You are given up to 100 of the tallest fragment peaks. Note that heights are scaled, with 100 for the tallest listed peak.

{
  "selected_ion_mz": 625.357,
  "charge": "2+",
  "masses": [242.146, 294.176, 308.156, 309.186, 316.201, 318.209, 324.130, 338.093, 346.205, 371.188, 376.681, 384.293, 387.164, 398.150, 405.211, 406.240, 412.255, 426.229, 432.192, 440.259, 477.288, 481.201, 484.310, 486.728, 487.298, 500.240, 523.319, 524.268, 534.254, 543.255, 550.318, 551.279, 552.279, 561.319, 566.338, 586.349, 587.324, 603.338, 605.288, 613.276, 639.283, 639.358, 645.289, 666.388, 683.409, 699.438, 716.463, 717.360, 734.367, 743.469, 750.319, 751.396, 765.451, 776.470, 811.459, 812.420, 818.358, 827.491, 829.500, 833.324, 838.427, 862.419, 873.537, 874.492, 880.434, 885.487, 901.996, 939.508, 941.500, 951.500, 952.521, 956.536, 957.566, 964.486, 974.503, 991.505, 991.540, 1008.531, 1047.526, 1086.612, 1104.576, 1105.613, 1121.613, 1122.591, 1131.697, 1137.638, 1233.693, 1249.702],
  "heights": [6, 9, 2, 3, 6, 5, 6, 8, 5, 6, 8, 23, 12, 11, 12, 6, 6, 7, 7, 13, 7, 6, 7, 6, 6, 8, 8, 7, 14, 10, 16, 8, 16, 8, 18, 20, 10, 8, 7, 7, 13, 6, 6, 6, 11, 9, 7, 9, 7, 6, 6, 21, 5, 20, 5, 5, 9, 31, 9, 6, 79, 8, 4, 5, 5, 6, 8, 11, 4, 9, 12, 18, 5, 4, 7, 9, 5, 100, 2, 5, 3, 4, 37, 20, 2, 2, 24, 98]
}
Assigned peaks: 294.176 y2 +FK, 551.279 y4 +QE, 751.396 y6 +SL, 838.427 y7 +S, 951.500 y8 +I, 1008.531 y9 +G, 1121.613 y10 +L, 561.319 y10(2+), 586.349 b6, 699.438 b7 +L, 827.491 b8 +Q, 956.536 b9 +E, 405.211 y3-H2O, 534.254 y4-NH3, 734.367 y6-NH3, 991.505 y9-NH3, 1104.576 y10-NH3, 939.508 b9-NH3, 1249.702 prec, 371.188 int(LQE)
Best candidate: KLGISSLQEFK
Certainty: 99%
Alternatives: none found
Modified residues: none
Molecular formula: C57H96N14O17
Monoisotopic mass: 1248.7078 Da
Matched intensity: 48%
Cleavages seen: 9 of 10
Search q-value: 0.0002
Protein's organism: Mus musculus
Residues the ladder does not order: F10-K11

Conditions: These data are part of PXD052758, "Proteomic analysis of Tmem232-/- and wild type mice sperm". The sample was sourced from Mus musculus. The proteins underwent trypsin digestion. The instrument was timsTOF Pro. Multiply charged fragments may be listed at their singly charged m/z, since the data were charge-deconvoluted.